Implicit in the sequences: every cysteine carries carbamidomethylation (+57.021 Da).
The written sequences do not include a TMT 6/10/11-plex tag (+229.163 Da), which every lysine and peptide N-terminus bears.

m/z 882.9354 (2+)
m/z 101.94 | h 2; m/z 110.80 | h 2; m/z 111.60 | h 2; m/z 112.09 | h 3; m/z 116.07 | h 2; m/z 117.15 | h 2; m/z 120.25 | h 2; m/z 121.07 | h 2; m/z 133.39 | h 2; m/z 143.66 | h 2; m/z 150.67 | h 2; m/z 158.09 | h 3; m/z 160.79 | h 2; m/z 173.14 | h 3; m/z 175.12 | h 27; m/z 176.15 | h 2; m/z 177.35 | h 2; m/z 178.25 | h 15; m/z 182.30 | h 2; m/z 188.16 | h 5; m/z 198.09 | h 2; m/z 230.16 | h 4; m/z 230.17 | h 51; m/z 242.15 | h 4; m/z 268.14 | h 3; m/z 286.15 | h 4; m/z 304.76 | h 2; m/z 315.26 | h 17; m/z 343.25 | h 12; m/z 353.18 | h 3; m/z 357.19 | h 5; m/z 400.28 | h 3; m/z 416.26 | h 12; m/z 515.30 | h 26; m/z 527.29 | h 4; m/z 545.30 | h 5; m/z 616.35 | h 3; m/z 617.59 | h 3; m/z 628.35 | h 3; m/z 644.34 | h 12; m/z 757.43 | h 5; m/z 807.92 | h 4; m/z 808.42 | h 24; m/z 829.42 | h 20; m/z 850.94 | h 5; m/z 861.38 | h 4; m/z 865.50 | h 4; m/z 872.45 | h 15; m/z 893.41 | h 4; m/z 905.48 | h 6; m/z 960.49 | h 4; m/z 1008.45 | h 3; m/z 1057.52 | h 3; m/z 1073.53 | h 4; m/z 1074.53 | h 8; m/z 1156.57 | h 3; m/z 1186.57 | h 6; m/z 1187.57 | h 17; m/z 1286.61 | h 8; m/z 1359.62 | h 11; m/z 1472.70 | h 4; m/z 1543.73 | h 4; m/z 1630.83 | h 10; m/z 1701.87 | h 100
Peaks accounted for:
tag ion	230.17
y1+	175.12
b3+	515.30
y7-CH4SO+	829.42
a1+	315.26
b6+	872.45
y3+	416.26
b1+	343.25
b4+	644.34
y10-CH4SO+	1186.57
b5+	757.43
precursor-CH4SO++	850.94
y4+	545.30
y7+	893.41
y2-NH3+	286.15
b8+	1073.53
y4-H2O+	527.29
a4+	616.35
b9-CH4SO+	1156.57
immonium R-NH3	112.09
y8+	1008.45
b2+	400.28
Proposed sequence: IGDELDSNM(+15.99)ELQR (99%)
Modifications: oxidation on M9
Chemical formula: C69[13C]4H122N19[15N]O28S
Precursor mass error: -0.0 ppm
Intensity explained: 46%
Bonds covered: 10 of 12
Residues whose order the peaks leave open: S7-N8, L11-Q12

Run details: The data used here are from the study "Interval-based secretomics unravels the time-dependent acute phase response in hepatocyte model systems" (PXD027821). The sample analysed here came from Homo sapiens. Sample conditions: material: secretome (cell culture supernatant). enzyme=trypsin. Instrument: Q Exactive.